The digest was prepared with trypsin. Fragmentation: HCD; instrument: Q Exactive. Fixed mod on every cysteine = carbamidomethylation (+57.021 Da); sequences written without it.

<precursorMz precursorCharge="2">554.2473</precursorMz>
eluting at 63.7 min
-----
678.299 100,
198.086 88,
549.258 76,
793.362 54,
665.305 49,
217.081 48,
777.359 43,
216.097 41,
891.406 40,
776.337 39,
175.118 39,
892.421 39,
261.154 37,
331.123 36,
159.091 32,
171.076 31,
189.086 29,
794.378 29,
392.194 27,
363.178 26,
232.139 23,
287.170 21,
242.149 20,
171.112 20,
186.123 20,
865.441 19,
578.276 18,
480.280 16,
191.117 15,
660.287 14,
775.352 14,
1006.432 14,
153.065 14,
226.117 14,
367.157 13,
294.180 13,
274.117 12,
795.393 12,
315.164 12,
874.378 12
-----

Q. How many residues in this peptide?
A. Its length is 9 residues.

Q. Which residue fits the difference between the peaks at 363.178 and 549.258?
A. A difference of 186.080 is observed; it matches tryptophan (W), residue mass 186.079.

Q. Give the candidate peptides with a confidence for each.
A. TDNVEWMGR (prob. 99%)

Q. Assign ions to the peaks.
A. 159.091 is W immonium; 175.118 is y1+; 189.086 is a2+; 217.081 is b2+; 232.139 is y2+; 331.123 is b3+; 363.178 is y3+; 549.258 is y4+; 660.287 is y5-H2O+; 678.299 is y5+; 874.378 is y7-NH3+; 891.406 is y7+; 1006.432 is y8+

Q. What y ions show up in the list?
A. y1, y2, y3, y4, y5, y7 and y8.